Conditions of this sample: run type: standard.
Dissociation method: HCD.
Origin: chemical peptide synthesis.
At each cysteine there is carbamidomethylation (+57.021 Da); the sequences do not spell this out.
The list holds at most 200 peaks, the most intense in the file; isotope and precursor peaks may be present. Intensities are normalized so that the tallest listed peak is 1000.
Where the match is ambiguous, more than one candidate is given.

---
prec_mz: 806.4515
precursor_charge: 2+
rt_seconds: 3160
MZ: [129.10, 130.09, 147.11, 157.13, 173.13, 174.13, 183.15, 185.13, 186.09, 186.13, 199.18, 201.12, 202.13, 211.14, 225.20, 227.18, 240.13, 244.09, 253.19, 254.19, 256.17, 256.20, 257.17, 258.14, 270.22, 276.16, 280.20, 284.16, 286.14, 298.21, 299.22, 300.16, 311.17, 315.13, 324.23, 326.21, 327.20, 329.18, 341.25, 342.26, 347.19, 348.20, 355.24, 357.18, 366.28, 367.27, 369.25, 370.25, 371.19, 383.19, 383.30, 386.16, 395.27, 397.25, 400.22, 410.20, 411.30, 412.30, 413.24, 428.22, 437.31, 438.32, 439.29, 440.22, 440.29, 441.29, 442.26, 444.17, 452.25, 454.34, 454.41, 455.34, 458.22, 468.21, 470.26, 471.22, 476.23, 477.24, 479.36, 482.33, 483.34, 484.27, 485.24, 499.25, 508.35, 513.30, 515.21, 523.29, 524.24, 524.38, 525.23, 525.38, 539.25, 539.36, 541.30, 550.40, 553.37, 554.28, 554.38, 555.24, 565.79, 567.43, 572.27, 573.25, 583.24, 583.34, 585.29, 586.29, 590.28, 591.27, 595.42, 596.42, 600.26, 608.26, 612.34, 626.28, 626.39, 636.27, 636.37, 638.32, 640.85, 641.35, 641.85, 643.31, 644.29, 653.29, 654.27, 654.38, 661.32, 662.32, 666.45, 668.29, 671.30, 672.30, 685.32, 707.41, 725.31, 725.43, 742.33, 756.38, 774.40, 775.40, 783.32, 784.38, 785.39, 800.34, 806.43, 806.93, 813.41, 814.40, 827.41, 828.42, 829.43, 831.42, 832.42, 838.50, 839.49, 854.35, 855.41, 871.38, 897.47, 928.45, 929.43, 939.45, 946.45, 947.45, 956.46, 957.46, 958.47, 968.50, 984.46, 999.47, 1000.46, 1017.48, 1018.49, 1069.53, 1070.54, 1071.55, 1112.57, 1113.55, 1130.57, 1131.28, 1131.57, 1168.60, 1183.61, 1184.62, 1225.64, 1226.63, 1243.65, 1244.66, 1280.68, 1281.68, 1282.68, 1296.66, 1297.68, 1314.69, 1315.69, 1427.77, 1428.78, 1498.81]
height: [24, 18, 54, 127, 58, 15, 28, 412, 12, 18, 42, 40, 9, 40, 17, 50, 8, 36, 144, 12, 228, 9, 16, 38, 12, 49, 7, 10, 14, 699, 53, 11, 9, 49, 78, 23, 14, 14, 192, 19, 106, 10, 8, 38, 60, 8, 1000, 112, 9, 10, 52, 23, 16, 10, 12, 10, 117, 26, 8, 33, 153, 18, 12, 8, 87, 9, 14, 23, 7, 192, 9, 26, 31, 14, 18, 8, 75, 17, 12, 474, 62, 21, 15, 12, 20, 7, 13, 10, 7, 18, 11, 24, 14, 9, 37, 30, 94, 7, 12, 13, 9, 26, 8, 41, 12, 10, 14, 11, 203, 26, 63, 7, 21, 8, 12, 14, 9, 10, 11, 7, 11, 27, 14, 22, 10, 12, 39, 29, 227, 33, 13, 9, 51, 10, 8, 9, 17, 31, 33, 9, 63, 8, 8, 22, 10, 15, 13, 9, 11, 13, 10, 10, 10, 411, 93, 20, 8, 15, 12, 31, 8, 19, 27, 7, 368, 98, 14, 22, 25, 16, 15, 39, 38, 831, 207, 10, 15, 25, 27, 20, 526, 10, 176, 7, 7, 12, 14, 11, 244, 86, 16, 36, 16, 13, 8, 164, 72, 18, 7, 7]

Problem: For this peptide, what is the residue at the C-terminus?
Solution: Lysine, K.

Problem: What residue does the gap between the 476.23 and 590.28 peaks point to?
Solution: Taking the difference yields 114.05, in agreement with asparagine (N), residue mass 114.04.

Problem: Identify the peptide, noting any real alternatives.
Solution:
1. LAIALIADGLANEAEK (confident)

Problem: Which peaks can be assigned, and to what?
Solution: 147.11 [y1]; 276.16 [y2]; 347.19 [y3]; 476.23 [y4]; 590.28 [y5]; 661.32 [y6]; 774.40 [y7]; 831.42 [y8]; 946.45 [y9]; 1017.48 [y10]; 1130.57 [y11]; 565.79 [y11^2]; 1243.65 [y12]; 1314.69 [y13]; 1427.77 [y14]; 1498.81 [y15]; 185.13 [b2]; 298.21 [b3]; 369.25 [b4]; 482.33 [b5]; 595.42 [b6]; 666.45 [b7]; 838.50 [b9]; 129.10 [y1-H2O]; 130.09 [y1-NH3]; 258.14 [y2-H2O]; 329.18 [y3-H2O]; 458.22 [y4-H2O]; 572.27 [y5-H2O]; 573.25 [y5-NH3]; 643.31 [y6-H2O]; 644.29 [y6-NH3]; 813.41 [y8-H2O]; 814.40 [y8-NH3]; 929.43 [y9-NH3]; 999.47 [y10-H2O]; 1000.46 [y10-NH3]; 1225.64 [y12-H2O]; 280.20 [b3-H2O]; 157.13 [a2]; 270.22 [a3]; 341.25 [a4]; 454.34 [a5]; 186.09 [internal-AN]; 199.18 [internal-LI-CO]; 227.18 [internal-LI]; 244.09 [internal-NE]; 256.17 [internal-AIA]; 286.14 [internal-DGL]; 300.16 [internal-IAD]; 315.13 [internal-ANE]; 357.18 [internal-IADG]; 411.30 [internal-IALI]; 413.24 [internal-LIAD]; 428.22 [internal-LANE]; 444.17 [internal-NEAE]; 186.13 [b2 isotope]; 257.17 [internal-AIA isotope]; 299.22 [b3 isotope]; 342.26 [a4 isotope]; 348.20 [y3 isotope]; 370.25 [b4 isotope]; 455.34 [a5 isotope]; 477.24 [y4 isotope]; 483.34 [b5 isotope]; 596.42 [b6 isotope]; 662.32 [y6 isotope]; 775.40 [y7 isotope]; 832.42 [y8 isotope]; 947.45 [y9 isotope]; 1018.49 [y10 isotope]; 1131.57 [y11 isotope]; 1226.63 [y12-H2O isotope]; 1244.66 [y12 isotope]; 1315.69 [y13 isotope]; 1428.78 [y14 isotope]

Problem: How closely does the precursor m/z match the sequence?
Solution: m/z (calc) = 806.4512; error = +0.3 ppm.